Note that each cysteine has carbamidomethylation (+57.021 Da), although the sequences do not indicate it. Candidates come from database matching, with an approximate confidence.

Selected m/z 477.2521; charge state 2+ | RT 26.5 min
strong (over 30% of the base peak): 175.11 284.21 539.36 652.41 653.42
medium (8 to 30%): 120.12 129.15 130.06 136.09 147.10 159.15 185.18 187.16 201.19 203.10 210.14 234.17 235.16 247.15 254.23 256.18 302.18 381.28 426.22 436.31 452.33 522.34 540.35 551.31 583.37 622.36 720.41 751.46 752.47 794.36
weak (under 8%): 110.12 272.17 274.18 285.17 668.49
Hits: {"DSVLSAFSK": "high"}
PTMs: none | Molecular formula: C42H68N10O15 | Calculated monoisotopic mass: 952.4866 Da | Precursor error: +3.2 ppm | Explained intensity: 73% | Bond coverage: 7 of 8 | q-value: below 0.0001 | Species: Nitrosopumilus maritimus | Precursor neutral mass: 952.490 Da
Explained peaks: 652.41 [y6] | 539.36 [y5] | 653.42 [y6 M+1] | 284.21 [b3-H2O] | 175.11 [a2] | 234.17 [y2] | 203.10 [b2] | 751.46 [y7] | 185.18 [b2-H2O] | 129.15 [y1-H2O] | 452.33 [y4] | 540.35 [y5 M+1] | 381.28 [y3] | 120.12 [imm(F)] | 147.10 [y1] | 752.47 [y7 M+1] | 302.18 [b3] | 720.41 [b7] | 522.34 [y5-NH3] | 274.18 [a3]

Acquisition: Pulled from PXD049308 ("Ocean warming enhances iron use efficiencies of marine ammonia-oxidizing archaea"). The sample derives from Nitrosopumilus maritimus SCM1. Recorded for this sample: strain: SCM1; material: whole cells; medium: trace metal clean medium with 1 mM ammonia. Enzyme used for proteolysis: trypsin. Acquired on Orbitrap Fusion. Fragments were measured at unit resolution, so match them within 0.5 m/z.